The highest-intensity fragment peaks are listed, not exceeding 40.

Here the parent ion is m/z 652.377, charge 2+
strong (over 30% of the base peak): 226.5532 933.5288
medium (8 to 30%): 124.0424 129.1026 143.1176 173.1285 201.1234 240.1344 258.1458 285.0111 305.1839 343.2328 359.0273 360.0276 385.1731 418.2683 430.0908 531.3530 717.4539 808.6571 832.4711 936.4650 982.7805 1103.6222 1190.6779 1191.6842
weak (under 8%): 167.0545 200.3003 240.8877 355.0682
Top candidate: ISGITN[Deamidated]SVILGTK
Certainty: confident, 99%
Other contenders: none
Modifications: deamidation on N6
Monoisotopic mass: 1302.7395 Da
Share of listed intensity explained: 47%
Bond coverage: 9 of 12
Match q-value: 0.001
Source protein: Uncharacterized protein (SAMN02745226_00741, A0A1M7SCH4)
Taxon: Fervidobacterium gondwanense
Precursor neutral mass: 1302.739 Da
Interpreted peaks: 305.18 y3, 418.27 y4, 531.35 y5, 717.45 y7, 832.47 y8, 933.53 y9, 1190.68 y12, 201.12 b2, 258.15 b3, 129.10 y1-H2O, 240.13 b3-H2O, 173.13 a2, 1191.68 y12 isotope

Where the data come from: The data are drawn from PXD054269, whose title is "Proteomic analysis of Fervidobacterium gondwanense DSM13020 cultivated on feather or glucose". Taxon: Fervidobacterium gondwanense DSM 13020. Proteolysis: trypsin. Mass spectrometer used: Orbitrap Exploris 480.